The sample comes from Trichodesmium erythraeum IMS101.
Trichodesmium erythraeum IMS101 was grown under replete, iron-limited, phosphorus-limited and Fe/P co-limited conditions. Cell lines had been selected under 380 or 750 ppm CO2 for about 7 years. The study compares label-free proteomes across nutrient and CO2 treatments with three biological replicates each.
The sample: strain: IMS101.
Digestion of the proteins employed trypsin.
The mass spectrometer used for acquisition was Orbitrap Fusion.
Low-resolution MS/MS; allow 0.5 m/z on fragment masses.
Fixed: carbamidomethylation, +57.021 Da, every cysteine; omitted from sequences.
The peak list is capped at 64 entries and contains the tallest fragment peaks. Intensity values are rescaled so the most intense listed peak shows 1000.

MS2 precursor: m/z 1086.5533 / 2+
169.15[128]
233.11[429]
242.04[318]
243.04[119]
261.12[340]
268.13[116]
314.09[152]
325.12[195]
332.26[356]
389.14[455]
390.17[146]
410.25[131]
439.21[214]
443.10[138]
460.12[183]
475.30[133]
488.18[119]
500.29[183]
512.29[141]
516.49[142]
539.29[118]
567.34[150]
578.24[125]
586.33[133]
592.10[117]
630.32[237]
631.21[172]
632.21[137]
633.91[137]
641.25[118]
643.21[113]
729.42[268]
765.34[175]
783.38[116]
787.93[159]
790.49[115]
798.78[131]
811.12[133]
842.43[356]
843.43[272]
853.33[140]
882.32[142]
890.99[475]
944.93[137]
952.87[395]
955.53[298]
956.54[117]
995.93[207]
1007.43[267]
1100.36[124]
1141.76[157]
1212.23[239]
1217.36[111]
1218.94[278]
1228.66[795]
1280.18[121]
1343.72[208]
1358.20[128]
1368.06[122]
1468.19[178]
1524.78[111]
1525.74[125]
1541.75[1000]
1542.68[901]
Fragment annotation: 630.32 -> y5, 729.42 -> y6, 842.43 -> y7, 955.53 -> y8, 1141.76 -> y10, 1228.66 -> y11, 1343.72 -> y12, 1541.75 -> y14, 261.12 -> b2, 332.26 -> b3, 389.14 -> b4, 314.09 -> b3-H2O, 233.11 -> a2, 1524.78 -> b15-H2O or y14-NH3, 390.17 -> b4 13C, 956.54 -> y8 13C
Proposed peptide: M(ox)IAGLEPTDSGEILVNQNVR
Match confidence: 0.99
Modified residues: oxidation on M1
Chemical formula: C91H154N26O33S
Theoretical neutral mass: 2171.0892 Da
Precursor mass error: +1.3 ppm
Intensity explained: 38%
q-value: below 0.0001
Source protein: ABC transporter related (Tery_0299, Q119P6)
Position in protein: 48-67
Species: Trichodesmium erythraeum
Residues whose order the peaks leave open: M1-I2, L5-E6, P7-T8, G11-E12, N16-R20